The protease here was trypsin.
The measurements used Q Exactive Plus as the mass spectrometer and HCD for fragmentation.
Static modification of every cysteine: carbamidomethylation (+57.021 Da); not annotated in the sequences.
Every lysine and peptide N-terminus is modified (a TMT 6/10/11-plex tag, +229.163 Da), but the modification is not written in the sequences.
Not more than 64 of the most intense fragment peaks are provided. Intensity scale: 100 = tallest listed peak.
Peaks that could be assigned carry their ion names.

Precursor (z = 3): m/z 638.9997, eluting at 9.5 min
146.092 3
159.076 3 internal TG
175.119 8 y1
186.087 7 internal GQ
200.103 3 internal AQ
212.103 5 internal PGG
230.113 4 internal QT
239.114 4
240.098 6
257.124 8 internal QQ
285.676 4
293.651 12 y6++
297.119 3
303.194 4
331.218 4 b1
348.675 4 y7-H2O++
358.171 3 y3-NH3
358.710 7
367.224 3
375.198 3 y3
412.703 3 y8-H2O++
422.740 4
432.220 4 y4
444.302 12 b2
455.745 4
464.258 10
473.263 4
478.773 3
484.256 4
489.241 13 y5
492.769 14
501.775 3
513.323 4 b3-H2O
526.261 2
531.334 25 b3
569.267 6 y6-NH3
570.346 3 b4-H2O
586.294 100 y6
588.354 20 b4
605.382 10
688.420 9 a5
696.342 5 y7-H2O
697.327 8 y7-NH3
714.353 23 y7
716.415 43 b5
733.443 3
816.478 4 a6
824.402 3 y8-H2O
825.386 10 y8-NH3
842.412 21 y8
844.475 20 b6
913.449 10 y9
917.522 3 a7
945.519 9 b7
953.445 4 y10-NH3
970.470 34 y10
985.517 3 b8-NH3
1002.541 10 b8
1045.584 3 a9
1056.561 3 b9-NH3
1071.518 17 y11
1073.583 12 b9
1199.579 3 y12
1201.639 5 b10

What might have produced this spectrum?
{"TLSGQQTGAQQPGGAER": "99%"}